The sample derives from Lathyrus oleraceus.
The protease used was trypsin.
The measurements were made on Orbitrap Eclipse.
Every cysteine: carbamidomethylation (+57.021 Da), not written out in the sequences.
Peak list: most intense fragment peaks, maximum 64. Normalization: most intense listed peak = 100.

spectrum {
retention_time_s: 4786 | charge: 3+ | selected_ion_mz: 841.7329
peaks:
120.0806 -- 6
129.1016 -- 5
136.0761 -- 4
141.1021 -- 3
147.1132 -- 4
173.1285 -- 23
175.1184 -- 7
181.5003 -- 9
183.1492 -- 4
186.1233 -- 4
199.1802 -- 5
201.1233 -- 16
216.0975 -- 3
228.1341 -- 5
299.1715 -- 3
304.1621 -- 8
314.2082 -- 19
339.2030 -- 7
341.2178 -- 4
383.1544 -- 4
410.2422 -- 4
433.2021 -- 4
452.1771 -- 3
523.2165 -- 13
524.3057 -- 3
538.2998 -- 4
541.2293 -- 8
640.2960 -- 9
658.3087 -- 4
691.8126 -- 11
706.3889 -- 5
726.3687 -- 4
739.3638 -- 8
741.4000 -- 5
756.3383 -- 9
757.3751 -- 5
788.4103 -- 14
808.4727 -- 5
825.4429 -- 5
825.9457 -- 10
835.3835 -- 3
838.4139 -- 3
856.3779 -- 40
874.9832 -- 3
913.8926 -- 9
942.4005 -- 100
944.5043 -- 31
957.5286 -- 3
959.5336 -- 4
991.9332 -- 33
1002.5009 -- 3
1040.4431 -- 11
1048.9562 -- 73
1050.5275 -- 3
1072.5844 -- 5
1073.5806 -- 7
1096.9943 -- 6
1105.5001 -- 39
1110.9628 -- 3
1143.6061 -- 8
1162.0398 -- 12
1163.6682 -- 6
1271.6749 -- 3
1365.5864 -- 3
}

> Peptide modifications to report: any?
No reportable modification.

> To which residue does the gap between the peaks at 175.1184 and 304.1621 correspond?
The spacing comes out at 129.0437. That corresponds to glutamate (E), residue mass 129.0426.

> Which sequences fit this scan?
SLLLNVGDAEEGSEEIYRDEER (0.99)

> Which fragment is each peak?
136.0761 imm. Y, 173.1285 a2, 175.1184 y1, 201.1233 b2, 228.1341 LN internal, 304.1621 y2, 314.2082 b3, 341.2178 LLN internal, 433.2021 y3, 524.3057 b5-NH3, 691.8126 y11(2+), 756.3383 y12(2+), 856.3779 y14(2+), 913.8926 y15(2+), 942.4005 y16(2+), 991.9332 y17(2+), 1040.4431 y18-NH3(2+), 1048.9562 y18(2+), 1096.9943 y19-NH3(2+), 1105.5001 y19(2+), 1162.0398 y20(2+), 1365.5864 y11-NH3

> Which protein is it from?
Uncharacterized protein (KIW84_010008, A0A9D4YK10, Pisum sativum), residues 125 to 146.

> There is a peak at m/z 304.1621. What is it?
That's y2 at m/z 304.1621, in other words the last 2 residues (ER), charge 1+.

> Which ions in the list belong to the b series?
b2 and b3.